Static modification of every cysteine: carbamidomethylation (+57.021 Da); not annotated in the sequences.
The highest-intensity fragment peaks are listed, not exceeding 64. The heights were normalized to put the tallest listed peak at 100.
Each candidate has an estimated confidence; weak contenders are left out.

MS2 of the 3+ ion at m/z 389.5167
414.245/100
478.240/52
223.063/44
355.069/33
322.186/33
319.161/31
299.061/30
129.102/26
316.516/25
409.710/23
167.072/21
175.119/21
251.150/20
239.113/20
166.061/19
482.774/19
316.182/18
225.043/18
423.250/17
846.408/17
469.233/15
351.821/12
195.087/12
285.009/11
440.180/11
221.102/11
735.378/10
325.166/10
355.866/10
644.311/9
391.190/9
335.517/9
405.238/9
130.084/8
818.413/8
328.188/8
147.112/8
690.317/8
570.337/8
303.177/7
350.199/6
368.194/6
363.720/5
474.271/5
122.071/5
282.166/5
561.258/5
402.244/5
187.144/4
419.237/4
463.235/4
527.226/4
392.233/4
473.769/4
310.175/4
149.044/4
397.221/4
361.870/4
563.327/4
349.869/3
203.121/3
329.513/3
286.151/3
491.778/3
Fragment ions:
129.102 → y1-H2O
130.084 → y1-NH3
147.112 → y1
251.150 → b2
282.166 → y4²⁺
310.175 → y2
351.821 → y8³⁺
368.194 → y6²⁺
409.710 → y7-H3PO4²⁺
478.240 → y8-H3PO4²⁺
527.226 → y8²⁺
563.327 → y4
735.378 → y6
818.413 → y7-H3PO4
Putative peptide: IHT[Phospho]GDRPYK
Confidence: 0.98
PTMs: phosphorylation on T3 | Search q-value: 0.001 | Stretches of unproven order: G4-D5, R6-P7

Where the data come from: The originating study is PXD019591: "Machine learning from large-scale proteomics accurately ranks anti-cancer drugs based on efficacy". Sampled organism(s): Homo sapiens. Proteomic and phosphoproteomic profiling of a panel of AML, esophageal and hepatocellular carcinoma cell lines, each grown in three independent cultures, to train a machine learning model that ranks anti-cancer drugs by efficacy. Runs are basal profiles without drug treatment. Experimental condition: material: cancer cell line. The proteins had been digested by trypsin. Mass spectrometer used: Q Exactive Plus.